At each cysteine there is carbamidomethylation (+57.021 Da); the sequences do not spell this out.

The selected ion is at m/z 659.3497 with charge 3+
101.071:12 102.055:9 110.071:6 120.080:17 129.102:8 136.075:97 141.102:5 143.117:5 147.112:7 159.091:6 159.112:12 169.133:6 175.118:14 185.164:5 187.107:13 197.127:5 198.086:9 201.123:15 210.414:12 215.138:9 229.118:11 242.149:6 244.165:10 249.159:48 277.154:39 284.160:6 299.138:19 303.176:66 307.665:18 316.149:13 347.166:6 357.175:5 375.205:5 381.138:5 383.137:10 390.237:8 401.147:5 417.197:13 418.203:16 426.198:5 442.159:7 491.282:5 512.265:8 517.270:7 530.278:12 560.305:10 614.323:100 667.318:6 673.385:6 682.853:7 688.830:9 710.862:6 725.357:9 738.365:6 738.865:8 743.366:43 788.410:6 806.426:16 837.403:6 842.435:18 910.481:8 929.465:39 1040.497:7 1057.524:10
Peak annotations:
101.07,imm(Q)
102.06,imm(E)
136.08,imm(Y)
159.11,internal SV-CO
169.13,internal PV-CO
175.12,y1+
187.11,internal SV
197.13,internal PV
201.12,internal SI
215.14,internal IT
229.12,internal ID
242.15,internal IQ
249.16,a2+
277.15,b2+
303.18,y2+
307.67,y5++
316.15,internal SID
357.18,internal DIQ
390.24,b3+
417.20,internal TSID
418.20,y3+
491.28,b4+
517.27,y4+
560.31,b5-H2O+
614.32,y5+
673.39,b6-H2O+
725.36,y6-H2O+
743.37,y6+
788.41,b7-H2O+
806.43,b7+
842.44,y7+
929.47,y8+
1040.50,y9-NH3+
1057.52,y9+
Candidate sequences: {"LYITSIDIQSVEPVDQR": "near certain"}
Modifications: none | Molecular formula: C87H142N22O30 | Monoisotopic mass: 1975.0262 Da | Bonds covered: 13 of 16 | Observed mass: 1975.027 Da | Order not fixed by the main ion series: L1-Y2, S5-D7
Looks chimeric with: YYDLGPNEIGELVHMPK/3 at m/z 658.99, with y1+ 147.11, y2+ 244.17, y3+ 375.21, b3+ 442.16, y4+ 512.27, y8+ 910.48

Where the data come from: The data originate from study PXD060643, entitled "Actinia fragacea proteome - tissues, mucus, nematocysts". Source organism: Actinia fragacea. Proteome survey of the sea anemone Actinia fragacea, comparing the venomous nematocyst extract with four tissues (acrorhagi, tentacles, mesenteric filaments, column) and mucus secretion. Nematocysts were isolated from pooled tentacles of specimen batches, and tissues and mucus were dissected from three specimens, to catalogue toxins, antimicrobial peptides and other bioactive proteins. Experimental condition: material: nematocysts; extract: SDT buffer protein extract, trypsin digest. Proteins were digested with trypsin. Analysis was carried out on Q Exactive HF.